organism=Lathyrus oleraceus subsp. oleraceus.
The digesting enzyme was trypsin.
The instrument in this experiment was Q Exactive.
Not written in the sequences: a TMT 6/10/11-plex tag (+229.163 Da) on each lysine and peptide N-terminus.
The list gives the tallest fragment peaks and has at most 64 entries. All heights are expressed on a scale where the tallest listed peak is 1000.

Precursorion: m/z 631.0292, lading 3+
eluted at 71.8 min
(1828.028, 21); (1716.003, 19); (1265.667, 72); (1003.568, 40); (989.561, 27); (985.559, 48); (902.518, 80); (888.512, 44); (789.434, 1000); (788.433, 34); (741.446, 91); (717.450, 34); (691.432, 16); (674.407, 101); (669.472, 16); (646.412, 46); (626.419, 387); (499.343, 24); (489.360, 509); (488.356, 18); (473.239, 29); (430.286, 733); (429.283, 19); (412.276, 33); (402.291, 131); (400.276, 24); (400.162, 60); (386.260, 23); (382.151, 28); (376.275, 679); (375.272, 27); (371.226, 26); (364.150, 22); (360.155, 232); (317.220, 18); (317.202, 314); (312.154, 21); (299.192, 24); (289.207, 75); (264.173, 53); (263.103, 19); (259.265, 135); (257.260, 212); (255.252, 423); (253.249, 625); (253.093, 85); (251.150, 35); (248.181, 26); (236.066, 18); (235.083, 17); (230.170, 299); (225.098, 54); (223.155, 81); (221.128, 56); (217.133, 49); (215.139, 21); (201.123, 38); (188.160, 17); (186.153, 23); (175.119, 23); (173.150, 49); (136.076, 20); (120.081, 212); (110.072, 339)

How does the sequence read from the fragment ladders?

The precursor m/z of 631.0292 at charge 3+ translates to a neutral mass of 1890.066 Da.

Reading from the C-terminal end, the y series starts at water plus a proton (19.018):
y1 376.275: +357.257 = K(+229.16)
y2 489.360: +113.085 = L/I
y3 626.419: +137.059 = H
y4 741.446: +115.027 = D
y5 888.512: +147.066 = F
y6 989.561: +101.049 = T
Gap between the last y ion and the whole peptide (MH+): 901.51 = a stretch that the mass alone does not identify

b ladder, read from the N-terminal end, beginning with a proton (1.007):
b1 317.202: +316.195 = S with the terminal +229.16
b2 430.286: +113.084 = L/I
b4 674.407: +244.121 = perhaps F + P, or L/I + M (order unknown)
b5 789.434: +115.027 = D
b6 902.518: +113.084 = L/I
b7 1003.568: +101.050 = T
b9 1265.667: +262.099 = perhaps D + F, or M + M (order unknown)
MH+ less water exceeds the last b ion by 607.40, corresponding to a stretch that the mass alone does not identify

Together the steps give SL{244.121}DLTFDHLK, with each open stretch written as its mass. L is written for L/I.

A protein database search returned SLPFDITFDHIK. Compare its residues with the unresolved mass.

- PF: calculated 244.121, observed 244.121
The peptide's calculated mass is 1890.066 Da.

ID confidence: 99%
Peak assignments:
y1 376.28
y2 489.36
y3 626.42
y4 741.45
y4(2+) 371.23
y5 888.51
y6 989.56
b1 317.20
b2 430.29
b4 674.41
b5 789.43
b6 902.52
b7 1003.57
b9 1265.67
b2-H2O 412.28
b7-H2O 985.56
a1 289.21
a2 402.29
a3 499.34
a4 646.41
internal-IT 215.14
internal-HI-CO 223.16
internal-DH-CO 225.10
internal-HI 251.15
internal-DH 253.09
internal-FD 263.10
internal-PFD 360.16
internal-TFD 364.15
internal-FDH 400.16
internal-LPFD 473.24
H immonium 110.07
F immonium 120.08
whole tag 230.17